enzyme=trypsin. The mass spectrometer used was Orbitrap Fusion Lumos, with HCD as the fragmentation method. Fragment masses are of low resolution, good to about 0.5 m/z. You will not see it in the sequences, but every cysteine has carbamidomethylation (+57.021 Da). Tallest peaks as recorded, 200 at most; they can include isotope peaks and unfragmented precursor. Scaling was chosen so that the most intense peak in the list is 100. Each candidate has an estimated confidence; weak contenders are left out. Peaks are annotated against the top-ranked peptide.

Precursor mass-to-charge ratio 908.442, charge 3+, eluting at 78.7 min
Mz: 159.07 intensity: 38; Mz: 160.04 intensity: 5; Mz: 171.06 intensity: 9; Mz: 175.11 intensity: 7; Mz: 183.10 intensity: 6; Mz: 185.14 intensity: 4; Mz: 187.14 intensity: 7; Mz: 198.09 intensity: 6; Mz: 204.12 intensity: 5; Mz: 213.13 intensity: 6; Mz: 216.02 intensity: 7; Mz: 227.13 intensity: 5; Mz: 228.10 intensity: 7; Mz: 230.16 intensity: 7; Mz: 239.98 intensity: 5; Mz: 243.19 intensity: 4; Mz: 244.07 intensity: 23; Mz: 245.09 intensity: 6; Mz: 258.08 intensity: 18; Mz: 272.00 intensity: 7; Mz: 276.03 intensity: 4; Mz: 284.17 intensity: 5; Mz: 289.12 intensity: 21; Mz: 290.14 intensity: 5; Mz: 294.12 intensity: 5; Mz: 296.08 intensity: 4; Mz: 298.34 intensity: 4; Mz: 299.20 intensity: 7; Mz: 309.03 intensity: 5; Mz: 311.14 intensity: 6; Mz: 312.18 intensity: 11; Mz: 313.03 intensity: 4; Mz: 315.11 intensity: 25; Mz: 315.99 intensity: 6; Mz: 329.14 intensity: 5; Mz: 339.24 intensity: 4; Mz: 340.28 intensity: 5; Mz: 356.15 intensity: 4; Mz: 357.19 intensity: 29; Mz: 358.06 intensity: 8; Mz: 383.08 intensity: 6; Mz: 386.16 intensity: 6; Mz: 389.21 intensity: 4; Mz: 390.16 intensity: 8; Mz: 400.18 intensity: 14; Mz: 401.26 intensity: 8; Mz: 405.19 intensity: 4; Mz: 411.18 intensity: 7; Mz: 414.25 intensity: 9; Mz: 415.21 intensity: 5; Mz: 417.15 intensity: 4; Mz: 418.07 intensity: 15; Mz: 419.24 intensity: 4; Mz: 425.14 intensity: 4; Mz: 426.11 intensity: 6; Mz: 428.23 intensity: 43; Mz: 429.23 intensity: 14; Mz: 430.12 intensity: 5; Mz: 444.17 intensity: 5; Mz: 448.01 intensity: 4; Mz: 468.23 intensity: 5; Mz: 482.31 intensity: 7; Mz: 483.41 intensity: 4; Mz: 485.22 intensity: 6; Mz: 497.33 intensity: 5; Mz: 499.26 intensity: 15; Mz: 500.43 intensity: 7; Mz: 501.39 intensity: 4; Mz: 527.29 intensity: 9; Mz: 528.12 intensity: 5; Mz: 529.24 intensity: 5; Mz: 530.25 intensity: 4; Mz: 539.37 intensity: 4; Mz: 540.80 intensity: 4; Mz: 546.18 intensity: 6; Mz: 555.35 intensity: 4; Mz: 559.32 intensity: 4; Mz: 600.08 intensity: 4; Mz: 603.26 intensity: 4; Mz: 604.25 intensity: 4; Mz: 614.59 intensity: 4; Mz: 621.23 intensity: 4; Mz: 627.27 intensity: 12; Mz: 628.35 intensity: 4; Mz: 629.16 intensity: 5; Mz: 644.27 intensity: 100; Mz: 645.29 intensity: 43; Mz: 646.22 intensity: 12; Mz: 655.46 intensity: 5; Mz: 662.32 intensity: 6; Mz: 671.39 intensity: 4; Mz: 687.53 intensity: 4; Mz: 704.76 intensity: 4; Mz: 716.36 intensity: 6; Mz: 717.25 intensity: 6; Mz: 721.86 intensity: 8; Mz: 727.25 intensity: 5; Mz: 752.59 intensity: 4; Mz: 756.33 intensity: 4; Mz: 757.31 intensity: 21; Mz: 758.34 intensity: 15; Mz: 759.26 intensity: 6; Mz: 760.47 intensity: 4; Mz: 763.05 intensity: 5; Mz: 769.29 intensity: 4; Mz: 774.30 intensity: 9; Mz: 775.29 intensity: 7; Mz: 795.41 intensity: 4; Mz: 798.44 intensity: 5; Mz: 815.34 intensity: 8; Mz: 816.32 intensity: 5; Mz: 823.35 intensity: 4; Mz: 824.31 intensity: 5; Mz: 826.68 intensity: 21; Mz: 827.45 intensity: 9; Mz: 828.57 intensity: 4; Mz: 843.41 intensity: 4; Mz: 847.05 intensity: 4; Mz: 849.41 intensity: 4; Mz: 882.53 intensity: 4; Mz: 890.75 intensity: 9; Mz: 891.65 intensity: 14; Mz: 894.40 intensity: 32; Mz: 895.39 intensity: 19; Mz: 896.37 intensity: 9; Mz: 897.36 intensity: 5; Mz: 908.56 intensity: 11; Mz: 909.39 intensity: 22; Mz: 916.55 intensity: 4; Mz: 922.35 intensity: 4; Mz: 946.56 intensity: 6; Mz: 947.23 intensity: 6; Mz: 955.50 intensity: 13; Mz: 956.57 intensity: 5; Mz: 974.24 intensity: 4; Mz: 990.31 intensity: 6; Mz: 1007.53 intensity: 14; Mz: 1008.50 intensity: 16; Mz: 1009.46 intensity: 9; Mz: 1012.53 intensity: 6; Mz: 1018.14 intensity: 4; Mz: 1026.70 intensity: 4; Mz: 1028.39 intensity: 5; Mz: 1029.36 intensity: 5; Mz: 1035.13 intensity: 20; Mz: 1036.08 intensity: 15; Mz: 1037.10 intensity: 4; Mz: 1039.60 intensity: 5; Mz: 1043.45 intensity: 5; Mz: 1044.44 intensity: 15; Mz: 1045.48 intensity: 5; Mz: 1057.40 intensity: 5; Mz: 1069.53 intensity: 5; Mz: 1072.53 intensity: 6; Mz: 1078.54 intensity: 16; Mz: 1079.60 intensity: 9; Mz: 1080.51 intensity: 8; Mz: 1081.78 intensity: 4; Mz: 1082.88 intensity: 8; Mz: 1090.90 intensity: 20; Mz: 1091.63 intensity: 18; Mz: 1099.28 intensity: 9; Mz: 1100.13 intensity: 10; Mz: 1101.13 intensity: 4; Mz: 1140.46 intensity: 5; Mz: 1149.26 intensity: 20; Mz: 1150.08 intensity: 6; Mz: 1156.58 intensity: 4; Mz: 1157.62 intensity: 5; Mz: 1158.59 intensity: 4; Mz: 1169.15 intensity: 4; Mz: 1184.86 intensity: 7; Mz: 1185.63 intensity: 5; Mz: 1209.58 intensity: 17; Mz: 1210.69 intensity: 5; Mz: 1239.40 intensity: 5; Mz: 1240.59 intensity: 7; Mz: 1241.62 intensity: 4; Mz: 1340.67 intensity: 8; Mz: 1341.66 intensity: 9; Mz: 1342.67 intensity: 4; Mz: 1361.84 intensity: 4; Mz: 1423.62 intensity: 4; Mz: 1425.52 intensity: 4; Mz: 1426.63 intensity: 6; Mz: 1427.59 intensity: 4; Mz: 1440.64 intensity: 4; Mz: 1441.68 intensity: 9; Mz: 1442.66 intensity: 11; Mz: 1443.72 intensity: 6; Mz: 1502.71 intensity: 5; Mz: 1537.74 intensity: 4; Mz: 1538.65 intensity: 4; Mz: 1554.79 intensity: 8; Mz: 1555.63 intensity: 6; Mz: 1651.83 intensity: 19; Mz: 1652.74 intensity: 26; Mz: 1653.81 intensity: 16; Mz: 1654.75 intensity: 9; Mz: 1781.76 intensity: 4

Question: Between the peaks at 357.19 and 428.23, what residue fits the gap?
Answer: Spacing 71.04 -> alanine (A), residue mass 71.04.

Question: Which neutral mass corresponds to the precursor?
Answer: In daltons, 2722.304, from (m/z − 1.00728) × 3.

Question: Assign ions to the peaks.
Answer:
- y1, 175.11
- y2, 289.12
- y3, 418.07
- y5, 644.27
- y6, 757.31
- y7, 894.40
- y8, 1007.53
- y9, 1078.54
- y10, 1209.58
- y11, 1340.67
- y12, 1441.68
- y13, 1554.79
- y14, 1651.83
- y14^2+, 826.68
- y15^2+, 890.75
- y17^2+, 1035.13
- y18^2+, 1099.28
- b2, 171.06
- b3, 357.19
- b4, 428.23
- b5, 527.29
- b7, 815.34
- b9, 1072.53
- y5-NH3, 627.27
- a3, 329.14
- a5, 499.26
- a9, 1044.44
- y3-H2O or a4, 400.18
- imm. W, 159.07
- b3 isotope, 358.06
- y3 isotope, 419.24
- b4 isotope, 429.23
- y5-NH3 isotope, 628.35
- y5 isotope, 645.29
- b7 isotope, 816.32
- y7 isotope, 895.39
- y9 isotope, 1079.60
- y10 isotope, 1210.69
- y13 isotope, 1555.63

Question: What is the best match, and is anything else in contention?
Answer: LGWAVQCQEPLTMMALHIPEENR
Match confidence: 0.99

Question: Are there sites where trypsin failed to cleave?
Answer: No site was missed.

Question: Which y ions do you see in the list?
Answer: y1, y2, y3, y5, y6, y7, y8, y9, y10, y11, y12, y13, y14, y15, y17 and y18.